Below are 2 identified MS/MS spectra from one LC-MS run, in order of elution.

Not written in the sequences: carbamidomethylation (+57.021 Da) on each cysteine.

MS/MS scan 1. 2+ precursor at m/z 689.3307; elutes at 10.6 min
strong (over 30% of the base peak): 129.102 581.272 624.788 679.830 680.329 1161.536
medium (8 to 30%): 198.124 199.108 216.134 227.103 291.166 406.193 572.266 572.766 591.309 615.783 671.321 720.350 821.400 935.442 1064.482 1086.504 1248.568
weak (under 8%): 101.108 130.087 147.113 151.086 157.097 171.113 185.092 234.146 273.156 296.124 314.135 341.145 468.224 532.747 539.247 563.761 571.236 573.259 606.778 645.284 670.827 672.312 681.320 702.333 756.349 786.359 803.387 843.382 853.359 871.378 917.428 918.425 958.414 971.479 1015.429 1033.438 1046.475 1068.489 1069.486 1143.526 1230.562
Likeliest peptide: KSPENTEGKDGSK with an M+1 precursor
How sure: strong
What each peak is:
a1	101.11
y1-H2O	129.10
y1-NH3	130.09
y1	147.11
SP-CO internal	157.10
SP internal	185.09
b2-H2O	198.12
b2-NH3	199.11
b2	216.13
PE internal	227.10
y2	234.15
y3-H2O	273.16
y3	291.17
SPE-H2O internal	296.12
SPE internal	314.14
PEN internal	341.15
y4	406.19
y9^2+	468.22
y10^2+	532.75
b5-NH3	539.25
PENTE internal	571.24
b11^2+	572.27
b11^2+ M+1	572.77
y11^2+	581.27
y6	591.31
b12-H2O^2+	606.78
b12^2+	615.78
y12^2+	624.79
precursor-H2O^2+	679.83
precursor-H2O^2+ M+1	680.33
y7	720.35
b7	786.36
y8-H2O	803.39
y8	821.40
b8	843.38
y9-H2O	917.43
y9-H2O M+1	918.43
y9	935.44
b9	971.48
y10-H2O	1046.48
y10	1064.48
b10-H2O	1068.49
b10-NH3	1069.49
b10	1086.50
b11	1143.53
y11	1161.54
b12	1230.56
y12	1248.57

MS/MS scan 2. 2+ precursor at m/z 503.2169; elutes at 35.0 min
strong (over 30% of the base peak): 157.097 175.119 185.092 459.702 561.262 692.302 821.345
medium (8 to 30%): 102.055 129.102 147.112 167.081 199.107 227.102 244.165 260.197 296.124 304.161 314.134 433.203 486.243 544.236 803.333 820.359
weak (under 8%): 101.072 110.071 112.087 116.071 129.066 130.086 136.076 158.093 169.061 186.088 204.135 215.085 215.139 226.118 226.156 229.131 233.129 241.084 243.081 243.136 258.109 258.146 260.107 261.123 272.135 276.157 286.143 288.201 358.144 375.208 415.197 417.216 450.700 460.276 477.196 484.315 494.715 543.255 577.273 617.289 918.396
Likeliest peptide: SPEMQEER
How sure: very strong
What each peak is:
imm Q	101.07
imm E	102.06
imm R-NH3	112.09
a2	157.10
y1-NH3	158.09
b2-H2O	167.08
y1	175.12
b2	185.09
PE-CO internal	199.11
PE internal	227.10
QE internal	258.11
MQ internal	260.11
b3-H2O	296.12
y2	304.16
b3	314.13
PEM internal	358.14
y3-H2O	415.20
y3	433.20
y7-H2O^2+	450.70
y7^2+	459.70
y4-H2O	543.26
y4-NH3	544.24
y4	561.26
y5	692.30
y6-H2O	803.33
y6	821.35
y7	918.40

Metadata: Species: Homo sapiens. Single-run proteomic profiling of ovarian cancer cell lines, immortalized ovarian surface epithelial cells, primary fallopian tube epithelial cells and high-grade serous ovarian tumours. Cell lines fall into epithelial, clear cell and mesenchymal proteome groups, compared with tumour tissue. Experimental condition: material: cell line; strain: PEO4. Peptides were produced with trypsin as the protease. The technique used to fragment the peptides was HCD.